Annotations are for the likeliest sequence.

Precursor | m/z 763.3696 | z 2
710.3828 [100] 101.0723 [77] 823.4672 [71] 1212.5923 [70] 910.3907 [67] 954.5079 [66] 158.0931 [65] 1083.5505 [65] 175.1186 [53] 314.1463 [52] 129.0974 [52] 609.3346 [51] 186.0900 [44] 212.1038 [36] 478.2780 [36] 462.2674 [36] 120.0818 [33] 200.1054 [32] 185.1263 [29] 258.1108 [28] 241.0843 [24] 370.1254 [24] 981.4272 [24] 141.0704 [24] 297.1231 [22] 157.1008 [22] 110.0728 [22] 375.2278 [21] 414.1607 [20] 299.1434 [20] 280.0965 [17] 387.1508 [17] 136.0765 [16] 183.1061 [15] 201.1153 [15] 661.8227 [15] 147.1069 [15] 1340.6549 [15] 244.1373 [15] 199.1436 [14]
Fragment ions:
y1 +R: 175.1186
y4 +SSI: 462.2674
y5 +F: 609.3346
y6 +T: 710.3828
y7 +L: 823.4672
y8 +M: 954.5079
y9 +E: 1083.5505
y10 +E: 1212.5923
y11 +Q: 1340.6549
b2 +NA: 186.0900
b3 +Q: 314.1463
y11-H2O^2: 661.8227
b3-NH3: 297.1231
a2: 158.0931
internal QE: 258.1108
internal QEE: 387.1508
imm Q: 101.0723
imm F: 120.0818
Possible sequences:
  NAQEEMLTFSSIR, almost certain, 99%
PTMs: none; Molecular formula: C64H104N18O23S; Theoretical neutral mass: 1524.7242 Da

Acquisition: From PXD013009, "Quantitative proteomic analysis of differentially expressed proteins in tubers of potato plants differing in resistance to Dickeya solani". The sample material stems from Solanum tuberosum. Experimental condition: material: tuber tissue. Protein cleavage by trypsin. Spectra were acquired on Q Exactive.